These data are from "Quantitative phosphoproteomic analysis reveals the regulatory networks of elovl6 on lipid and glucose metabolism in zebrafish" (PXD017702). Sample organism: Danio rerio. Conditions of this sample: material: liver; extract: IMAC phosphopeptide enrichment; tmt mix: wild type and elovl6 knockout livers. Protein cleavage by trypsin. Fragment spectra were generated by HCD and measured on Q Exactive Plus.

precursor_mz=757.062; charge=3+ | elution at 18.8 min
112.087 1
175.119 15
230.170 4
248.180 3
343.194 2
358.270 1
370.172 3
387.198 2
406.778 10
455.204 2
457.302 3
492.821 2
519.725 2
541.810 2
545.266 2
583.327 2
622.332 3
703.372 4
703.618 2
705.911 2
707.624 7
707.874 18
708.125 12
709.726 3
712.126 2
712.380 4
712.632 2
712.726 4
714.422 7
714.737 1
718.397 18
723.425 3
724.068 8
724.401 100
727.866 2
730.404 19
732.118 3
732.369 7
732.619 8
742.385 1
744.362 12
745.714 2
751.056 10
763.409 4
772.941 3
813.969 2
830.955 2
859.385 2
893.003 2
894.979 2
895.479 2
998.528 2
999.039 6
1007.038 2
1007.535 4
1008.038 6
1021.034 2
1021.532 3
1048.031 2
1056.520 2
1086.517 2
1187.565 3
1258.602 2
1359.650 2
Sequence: [TMT6plex]-RK[TMT6plex]S[Phospho]TATNLDAQASPDR, probability 99%
Calculated monoisotopic mass: 2268.1629 Da; Explained intensity: 54%; Source protein: Phosphatidylinositol 4-kinase, catalytic, alpha b isoform X1 (pi4kab, A0AC58G8E3); Location: 232-247; Neutral mass: 2268.164 Da; Residues whose order the peaks leave open: R1-S3, N7-L8, A10-Q11, A12-S13, P14-D15
Assignments: 724.401 -> prec-98(3+) | 175.119 -> y1 | 744.362 -> y7 | 406.778 -> b3-98(2+) | 751.056 -> prec-18(3+) | 714.422 -> b9-98(2+) | 999.039 -> b15-98(2+) | 230.170 -> whole tag | 763.409 -> b9(2+) | 1187.565 -> y11 | 370.172 -> y3-17 | 457.302 -> b4-98(2+) | 1359.650 -> y13 | 1258.602 -> y12 | 893.003 -> b13-98(2+) | 583.327 -> b6-18(2+) | 859.385 -> y8 | 541.810 -> b5(2+) | 813.969 -> b11-98(2+) | 545.266 -> y5 | 1086.517 -> y10 | 387.198 -> y3 | 492.821 -> b5-98(2+) | 1048.031 -> b15(2+) | 112.087 -> immonium R-17